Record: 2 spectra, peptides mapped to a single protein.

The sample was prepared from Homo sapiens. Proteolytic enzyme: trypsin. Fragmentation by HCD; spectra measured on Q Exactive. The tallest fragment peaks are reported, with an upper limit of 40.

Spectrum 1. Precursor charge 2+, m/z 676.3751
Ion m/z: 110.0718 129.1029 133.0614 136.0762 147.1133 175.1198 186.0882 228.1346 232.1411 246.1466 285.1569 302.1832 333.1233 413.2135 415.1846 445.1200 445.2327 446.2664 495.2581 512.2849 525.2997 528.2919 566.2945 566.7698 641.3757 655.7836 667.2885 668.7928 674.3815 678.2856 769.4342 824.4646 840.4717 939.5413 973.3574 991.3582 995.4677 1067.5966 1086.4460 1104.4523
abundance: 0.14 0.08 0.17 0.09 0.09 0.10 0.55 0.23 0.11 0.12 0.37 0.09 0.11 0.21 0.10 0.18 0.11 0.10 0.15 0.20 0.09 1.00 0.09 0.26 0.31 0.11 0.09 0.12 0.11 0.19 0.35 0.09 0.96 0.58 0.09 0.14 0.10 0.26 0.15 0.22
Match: ANVQVAQLPAQGR (prob. 99%)
Fragment assignments: y1 (175.1198); y2 (232.1411); y5 (528.2919); y6 (641.3757); y7 (769.4342); y8 (840.4717); y9 (939.5413); y10 (1067.5966); b2 (186.0882); b3 (285.1569); b4 (413.2135); b5 (512.2849); b8 (824.4646); b5-NH3 (495.2581); b6-NH3 (566.2945); int VQ (228.1346)

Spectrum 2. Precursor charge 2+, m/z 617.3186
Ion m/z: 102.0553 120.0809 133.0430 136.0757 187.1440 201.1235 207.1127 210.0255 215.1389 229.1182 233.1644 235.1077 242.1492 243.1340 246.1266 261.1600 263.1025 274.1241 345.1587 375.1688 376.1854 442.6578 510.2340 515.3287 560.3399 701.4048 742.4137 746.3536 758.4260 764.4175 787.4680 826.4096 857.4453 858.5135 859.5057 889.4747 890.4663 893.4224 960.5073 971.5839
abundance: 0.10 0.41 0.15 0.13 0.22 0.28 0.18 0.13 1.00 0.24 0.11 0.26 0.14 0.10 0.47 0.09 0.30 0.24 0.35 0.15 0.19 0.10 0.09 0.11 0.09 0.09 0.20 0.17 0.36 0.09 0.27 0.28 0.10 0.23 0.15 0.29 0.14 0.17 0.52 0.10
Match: C[+57.0215]LAMGWGLLGR (prob. 99%)
Fragment assignments: y5 (515.3287); y6 (701.4048); y7 (758.4260); y8 (889.4747); y9 (960.5073); b2 (274.1241); b3 (345.1587); a1 (133.0430); a2 (246.1266)

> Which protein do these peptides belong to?
Neutrophil elastase (ELANE, P08246).

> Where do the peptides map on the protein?
ANVQVAQLPAQGR (131-143), CLAMGWGLLGR (151-161).

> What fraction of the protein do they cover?
That is 24 of 267 residues, so 9%.